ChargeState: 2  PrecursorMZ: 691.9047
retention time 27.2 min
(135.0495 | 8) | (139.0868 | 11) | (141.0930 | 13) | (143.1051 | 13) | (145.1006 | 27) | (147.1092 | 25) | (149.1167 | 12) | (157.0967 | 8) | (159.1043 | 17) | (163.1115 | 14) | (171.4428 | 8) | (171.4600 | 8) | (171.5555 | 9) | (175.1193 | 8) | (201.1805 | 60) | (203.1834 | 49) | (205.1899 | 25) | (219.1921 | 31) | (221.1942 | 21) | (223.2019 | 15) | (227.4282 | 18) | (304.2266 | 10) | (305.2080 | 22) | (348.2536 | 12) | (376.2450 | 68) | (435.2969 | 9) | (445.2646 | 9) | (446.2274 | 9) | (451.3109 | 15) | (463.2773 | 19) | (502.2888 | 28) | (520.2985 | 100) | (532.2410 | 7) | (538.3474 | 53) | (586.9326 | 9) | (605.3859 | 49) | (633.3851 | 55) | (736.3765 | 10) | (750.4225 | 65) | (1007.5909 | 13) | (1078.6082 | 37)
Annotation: 451.3109: y1; 538.3474: y2; 750.4225: y4; 376.2450: b1; 463.2773: b2; 520.2985: b3; 633.3851: b4; 445.2646: b2-H2O; 502.2888: b3-H2O; 348.2536: a1; 605.3859: a4; 305.2080: whole tag
Candidate peptides:
1. [+304.2054]-ASGIPDSK[+304.2054]: 98%
Modified residues: an iTRAQ 8-plex tag on the N-terminus and an iTRAQ 8-plex tag on K8; Molecular formula: C46[13C]14H103N15[15N]2O19; Calculated mass: 1381.8027 Da; Precursor mass error: -5.6 ppm; Share of listed intensity explained: 50%; Bond coverage: 6 of 7; Precursor neutral mass: 1381.795 Da

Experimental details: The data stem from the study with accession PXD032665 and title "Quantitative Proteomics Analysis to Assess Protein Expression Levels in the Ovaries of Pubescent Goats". Sample organism: Capra hircus. Protease used: trypsin. Note that the instrument was Q Exactive HF.